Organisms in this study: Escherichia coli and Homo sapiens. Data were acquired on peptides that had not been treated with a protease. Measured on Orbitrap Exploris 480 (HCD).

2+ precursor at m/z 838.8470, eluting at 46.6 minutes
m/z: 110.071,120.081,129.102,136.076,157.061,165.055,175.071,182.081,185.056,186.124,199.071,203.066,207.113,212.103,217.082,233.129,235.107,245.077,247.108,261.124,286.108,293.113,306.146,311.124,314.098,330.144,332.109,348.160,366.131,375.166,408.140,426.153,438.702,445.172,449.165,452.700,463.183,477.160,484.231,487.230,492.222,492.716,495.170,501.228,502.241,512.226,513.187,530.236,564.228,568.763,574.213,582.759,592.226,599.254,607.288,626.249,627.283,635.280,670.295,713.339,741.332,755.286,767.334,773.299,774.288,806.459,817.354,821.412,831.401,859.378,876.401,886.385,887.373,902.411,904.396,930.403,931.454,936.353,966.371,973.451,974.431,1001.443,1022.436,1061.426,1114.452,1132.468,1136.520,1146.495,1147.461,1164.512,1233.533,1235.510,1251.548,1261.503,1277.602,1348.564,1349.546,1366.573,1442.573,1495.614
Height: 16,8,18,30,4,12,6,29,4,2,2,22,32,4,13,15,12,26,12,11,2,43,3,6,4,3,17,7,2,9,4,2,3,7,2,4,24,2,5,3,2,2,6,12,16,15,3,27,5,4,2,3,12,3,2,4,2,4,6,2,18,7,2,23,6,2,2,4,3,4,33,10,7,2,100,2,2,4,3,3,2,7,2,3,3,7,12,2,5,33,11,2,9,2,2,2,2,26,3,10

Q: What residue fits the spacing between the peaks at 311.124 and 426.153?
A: Measured gap 115.029 versus residue mass 115.027: a match to aspartate (D).

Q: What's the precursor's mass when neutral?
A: First m/z − 1.00728, then × 2: 1675.679 Da.

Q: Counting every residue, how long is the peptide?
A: Residues: 14.

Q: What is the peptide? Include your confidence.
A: SFASHPNYPYSDEY
Confidence: 99%

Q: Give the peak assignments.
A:
ion	m/z
imm. H	110.071
imm. F	120.081
imm. Y	136.076
int(SD-CO)	175.071
y1	182.081
int(SD-H2O)	185.056
int(SD)	203.066
a2	207.113
int(PN)	212.103
int(DE-CO)	217.082
int(YP-CO)	233.129
b2	235.107
int(DE)	245.077
int(YP)	261.124
y2-H2O	293.113
b3	306.146
y2	311.124
int(SDE-H2O)	314.098
int(SDE)	332.109
int(YSD)	366.131
b4-H2O	375.166
y3-H2O	408.140
y3	426.153
b8²⁺	452.700
int(PYSD)	463.183
b9-H2O²⁺	492.222
b9-NH3²⁺	492.716
y4-H2O	495.170
b9²⁺	501.228
a5	502.241
b5-H2O	512.226
y4	513.187
b5	530.236
b10²⁺	582.759
int(PYSDE)	592.226
b6	627.283
int(PNYPY)	635.280
a7	713.339
b7	741.332
y6-H2O	755.286
y6	773.299
a8	876.401
b8-H2O	886.385
b8-NH3	887.373
b8	904.396
y7	936.353
a9	973.451
b9	1001.443
a10	1136.520
b10-H2O	1146.495
y9	1147.461
b10	1164.512
b11-H2O	1233.533
b11	1251.548
b12-H2O	1348.564
b12-NH3	1349.546
b12	1366.573
y12	1442.573
b13	1495.614

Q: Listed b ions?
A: b2, b3, b5, b6, b7, b8, b9, b10, b11, b12 and b13.

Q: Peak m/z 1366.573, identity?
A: The ion b12 gives the peak at m/z 1366.573; it corresponds to the first 12 residues (SFASHPNYPYSD), charge 1+.

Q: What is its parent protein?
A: Aldo-keto reductase family 1 member C3 (AKR1C3, P42330, Homo sapiens), residues 310 to 323.

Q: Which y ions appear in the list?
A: y1, y2, y3, y4, y6, y7, y9 and y12.